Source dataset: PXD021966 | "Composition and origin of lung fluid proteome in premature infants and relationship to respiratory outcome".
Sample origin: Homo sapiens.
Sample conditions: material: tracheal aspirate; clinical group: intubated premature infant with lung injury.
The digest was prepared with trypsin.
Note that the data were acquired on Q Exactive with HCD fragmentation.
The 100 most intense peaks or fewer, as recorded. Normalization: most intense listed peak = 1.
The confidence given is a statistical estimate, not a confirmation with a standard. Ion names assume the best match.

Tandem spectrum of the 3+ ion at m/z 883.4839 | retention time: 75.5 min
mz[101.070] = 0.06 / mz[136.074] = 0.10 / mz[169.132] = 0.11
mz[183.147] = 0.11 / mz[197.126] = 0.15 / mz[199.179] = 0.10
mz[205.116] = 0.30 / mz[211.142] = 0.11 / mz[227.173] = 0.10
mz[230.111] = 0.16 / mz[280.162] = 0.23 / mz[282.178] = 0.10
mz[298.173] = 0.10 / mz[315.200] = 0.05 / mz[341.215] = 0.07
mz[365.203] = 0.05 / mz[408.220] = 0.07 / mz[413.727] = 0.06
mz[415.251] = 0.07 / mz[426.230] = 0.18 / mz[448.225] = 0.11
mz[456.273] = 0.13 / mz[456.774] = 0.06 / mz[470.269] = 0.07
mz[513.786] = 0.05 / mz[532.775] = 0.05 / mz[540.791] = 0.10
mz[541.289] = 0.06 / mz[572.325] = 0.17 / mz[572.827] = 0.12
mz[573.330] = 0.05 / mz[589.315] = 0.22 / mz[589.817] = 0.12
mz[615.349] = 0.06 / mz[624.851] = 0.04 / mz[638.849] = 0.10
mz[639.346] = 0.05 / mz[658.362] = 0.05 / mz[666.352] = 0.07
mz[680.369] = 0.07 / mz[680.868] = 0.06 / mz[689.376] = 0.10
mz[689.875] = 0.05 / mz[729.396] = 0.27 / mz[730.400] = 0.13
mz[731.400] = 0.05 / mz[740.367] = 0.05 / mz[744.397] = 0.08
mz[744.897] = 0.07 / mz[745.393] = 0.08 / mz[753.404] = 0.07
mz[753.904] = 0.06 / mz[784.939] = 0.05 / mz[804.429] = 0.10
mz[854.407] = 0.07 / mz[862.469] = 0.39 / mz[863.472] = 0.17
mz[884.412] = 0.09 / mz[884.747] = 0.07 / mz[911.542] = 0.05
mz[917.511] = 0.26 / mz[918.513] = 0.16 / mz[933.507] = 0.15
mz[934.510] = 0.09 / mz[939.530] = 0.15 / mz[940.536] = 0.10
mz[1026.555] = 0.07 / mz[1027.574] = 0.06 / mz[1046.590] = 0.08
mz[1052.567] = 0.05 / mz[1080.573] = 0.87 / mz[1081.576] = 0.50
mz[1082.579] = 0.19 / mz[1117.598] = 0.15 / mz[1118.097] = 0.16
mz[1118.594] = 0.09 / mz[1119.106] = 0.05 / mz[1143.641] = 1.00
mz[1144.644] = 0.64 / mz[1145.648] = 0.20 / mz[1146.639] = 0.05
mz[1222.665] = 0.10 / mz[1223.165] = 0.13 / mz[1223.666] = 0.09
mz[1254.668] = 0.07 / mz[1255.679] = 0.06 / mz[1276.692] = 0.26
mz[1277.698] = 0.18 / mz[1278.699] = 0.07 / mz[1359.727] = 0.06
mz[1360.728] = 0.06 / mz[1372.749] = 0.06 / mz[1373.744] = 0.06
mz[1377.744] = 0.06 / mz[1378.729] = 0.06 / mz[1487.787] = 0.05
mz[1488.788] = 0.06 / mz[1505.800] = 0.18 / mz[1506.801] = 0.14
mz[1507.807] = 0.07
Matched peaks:
205.116: y2
415.251: y4
666.352: y6
862.469: y8
933.507: y9
1046.590: y10
1143.641: y11
572.325: y11++
1372.749: y13
784.939: y15++
227.173: b2
341.215: b3
804.429: b7
917.511: b8
1080.573: b9
540.791: b9++
589.315: b10++
1276.692: b11
638.849: b11++
1377.744: b12
689.376: b12++
1505.800: b13
753.404: b13++
1117.598: b20++
1222.665: b22++
1254.668: y12-NH3
658.362: b6-H2O
1359.727: b12-H2O
680.369: b12-H2O++
1487.787: b13-H2O
744.397: b13-H2O++
199.179: a2
169.132: internal PV-CO
183.147: internal PL-CO
197.126: internal PV
211.142: internal PL
230.111: internal TQ
280.162: internal PVT-H2O
282.178: internal PLA
298.173: internal PVT
426.230: internal LNPT
448.225: internal PVHN
740.367: internal PTHQIY
101.070: immonium Q
136.074: immonium Y
541.289: b9++ isotope
572.827: y11++ isotope
573.330: y11++ 2nd isotope
589.817: b10++ isotope
639.346: b11++ isotope
680.868: b12-H2O++ isotope
689.875: b12++ isotope
744.897: b13-H2O++ isotope
745.393: b13-H2O++ 2nd isotope
753.904: b13++ isotope
863.472: y8 isotope
918.513: b8 isotope
934.510: y9 isotope
1081.576: b9 isotope
1082.579: b9 2nd isotope
1118.097: b20++ isotope
1118.594: b20++ 2nd isotope
1119.106: b20++ 3rd isotope
1144.644: y11 isotope
1145.648: y11 2nd isotope
1223.165: b22++ isotope
1223.666: b22++ 2nd isotope
1255.679: y12-NH3 isotope
1277.698: b11 isotope
1278.699: b11 2nd isotope
1360.728: b12-H2O isotope
1373.744: y13 isotope
1488.788: b13-H2O isotope
1506.801: b13 isotope
1507.807: b13 2nd isotope
Match: LLNPTHQIYPVTQPLAPVHNPISV
Probability correct: 99%
Runners-up: none
Mods: none
Elemental formula: C123H194N32O33
Monoisotopic mass: 2647.4486 Da
Mass error: -7.1 ppm
Backbone bonds with an ion: 15 of 23
Protein match: Beta-casein (CSN2, P05814)
Residues: 203-226
Species: Homo sapiens
Precursor neutral mass: 2647.430 Da
Termini: one end was not made by the enzyme
Order taken from the database: P4-Q7, P17-V18, H19-N20, P21-I22, S23-V24